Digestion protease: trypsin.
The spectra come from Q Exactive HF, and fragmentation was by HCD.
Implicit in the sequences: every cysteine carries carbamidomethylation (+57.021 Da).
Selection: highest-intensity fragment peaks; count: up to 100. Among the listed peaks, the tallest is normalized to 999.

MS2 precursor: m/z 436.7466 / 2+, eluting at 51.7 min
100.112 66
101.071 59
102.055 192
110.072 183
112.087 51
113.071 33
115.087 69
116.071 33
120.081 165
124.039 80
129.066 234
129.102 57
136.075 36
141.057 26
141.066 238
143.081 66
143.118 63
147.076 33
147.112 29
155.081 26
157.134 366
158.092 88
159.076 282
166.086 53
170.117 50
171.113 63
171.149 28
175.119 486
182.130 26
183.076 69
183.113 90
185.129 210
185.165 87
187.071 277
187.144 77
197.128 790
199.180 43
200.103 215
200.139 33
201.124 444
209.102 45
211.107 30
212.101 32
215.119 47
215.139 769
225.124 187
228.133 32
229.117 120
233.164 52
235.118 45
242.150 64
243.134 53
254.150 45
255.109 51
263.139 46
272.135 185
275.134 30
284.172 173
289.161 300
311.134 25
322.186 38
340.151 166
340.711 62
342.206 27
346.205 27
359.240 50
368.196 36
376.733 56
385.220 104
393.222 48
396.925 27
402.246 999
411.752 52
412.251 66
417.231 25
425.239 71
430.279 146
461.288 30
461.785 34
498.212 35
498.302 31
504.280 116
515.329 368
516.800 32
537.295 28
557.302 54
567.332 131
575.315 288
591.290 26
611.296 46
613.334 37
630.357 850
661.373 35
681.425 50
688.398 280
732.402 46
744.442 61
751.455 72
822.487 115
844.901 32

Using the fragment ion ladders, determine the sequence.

Converting the precursor at m/z 436.7466 (2+) to neutral mass gives 871.479 Da.

Take water plus a proton (19.018) as the start and read the y series from the C-terminus:
y1 175.119: +156.101 = R
y2 289.161: +114.042 = N
y3 402.246: +113.085 = L/I
y4 515.329: +113.083 = L/I
y5 630.357: +115.028 = D
Beyond the last y ion, up to the whole peptide (MH+): 242.13 = maybe E + L/I, or K + N; order not shown

Putting the steps together: [gap 242.13]DLLNR. This is not a full sequence. L is written for L/I.

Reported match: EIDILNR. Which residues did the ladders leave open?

Gap 242.13 -> EI (242.127)
The peptide's calculated mass is 871.476 Da.

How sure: 98%
Explained peaks:
402.246: y3
630.357: y5
215.139: a2
175.119: y1
515.329: y4
289.161: y2
102.055: a1
225.124: b2-H2O
272.135: y2-NH3
340.151: b3-H2O
385.220: y3-NH3
158.092: y1-NH3
243.134: b2
112.087: immonium R-NH3
613.334: y5-NH3
498.302: y4-NH3